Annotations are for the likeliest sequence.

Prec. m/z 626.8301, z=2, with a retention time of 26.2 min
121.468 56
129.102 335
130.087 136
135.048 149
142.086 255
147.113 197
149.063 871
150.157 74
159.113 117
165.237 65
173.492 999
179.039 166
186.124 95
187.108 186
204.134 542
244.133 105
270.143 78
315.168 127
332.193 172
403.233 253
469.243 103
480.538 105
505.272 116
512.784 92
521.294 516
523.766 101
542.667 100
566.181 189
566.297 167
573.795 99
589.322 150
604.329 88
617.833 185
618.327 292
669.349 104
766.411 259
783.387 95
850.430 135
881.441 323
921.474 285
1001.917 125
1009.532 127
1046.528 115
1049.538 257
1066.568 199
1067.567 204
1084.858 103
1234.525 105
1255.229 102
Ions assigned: [(204.134, "y2"), (129.102, "y1-H2O"), (881.441, "y8"), (618.327, "p-NH3++"), (921.474, "b8"), (766.411, "y7"), (1049.538, "b9"), (403.233, "y4"), (1067.567, "y10 M+1"), (1066.568, "y10"), (147.113, "y1"), (187.108, "y2-NH3"), (617.833, "p-H2O++"), (332.193, "y3"), (566.297, "y5"), (130.087, "y1-NH3"), (850.430, "b7"), (1009.532, "y9"), (315.168, "y3-NH3"), (159.113, "a1"), (505.272, "y9++"), (244.133, "b2"), (669.349, "b6-H2O"), (469.243, "b4-H2O"), (186.124, "y2-H2O")]
Leading candidate: K[+58.0055]GKDSLYAQGK
Posterior probability: 0.75
Measured neutral mass: 1251.646 Da

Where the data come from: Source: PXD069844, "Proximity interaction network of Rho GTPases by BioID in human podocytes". Origin (species): Homo sapiens. Experimental condition: material: immortalized podocytes, streptavidin pulldown; treatment: BioID bait Cdc42; genotype: wild type. Digestion protease: trypsin. Spectra from Orbitrap Fusion.